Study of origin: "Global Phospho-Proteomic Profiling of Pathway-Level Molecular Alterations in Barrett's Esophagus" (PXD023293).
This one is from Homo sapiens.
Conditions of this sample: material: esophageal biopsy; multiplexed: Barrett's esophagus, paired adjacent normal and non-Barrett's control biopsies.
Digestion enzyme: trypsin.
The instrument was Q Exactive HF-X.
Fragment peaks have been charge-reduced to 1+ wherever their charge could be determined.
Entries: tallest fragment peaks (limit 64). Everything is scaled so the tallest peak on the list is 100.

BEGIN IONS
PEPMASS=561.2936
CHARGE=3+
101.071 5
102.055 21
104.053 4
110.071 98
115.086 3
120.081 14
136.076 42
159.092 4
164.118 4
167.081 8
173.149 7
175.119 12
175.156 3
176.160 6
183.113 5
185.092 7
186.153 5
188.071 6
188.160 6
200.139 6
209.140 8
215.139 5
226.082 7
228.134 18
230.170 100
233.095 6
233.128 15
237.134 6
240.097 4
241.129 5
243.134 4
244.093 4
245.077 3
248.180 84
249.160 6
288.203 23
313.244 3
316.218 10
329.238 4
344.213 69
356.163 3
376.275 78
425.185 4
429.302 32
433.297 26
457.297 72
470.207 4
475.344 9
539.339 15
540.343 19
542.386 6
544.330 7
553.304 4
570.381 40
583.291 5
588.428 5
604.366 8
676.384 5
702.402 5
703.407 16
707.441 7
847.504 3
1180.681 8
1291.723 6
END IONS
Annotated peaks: 376.275 = y1 +K[TMT6plex] | 433.297 = y2 +G | 676.384 = y4 +NE | 544.330 = y3-H2O | 702.402 = y10-H2O(2+) | 356.163 = b3-H2O | 470.207 = b4-H2O | 583.291 = b5-H2O | 102.055 = a1 | 233.095 = a2 | 104.053 = imm M | 136.076 = imm Y | 230.170 = tag ion
Call: EMLNLYIENEGK[TMT6plex]
Chance of being right: 0.70
Also possible: something else, 0.30
Observed mass: 1680.859 Da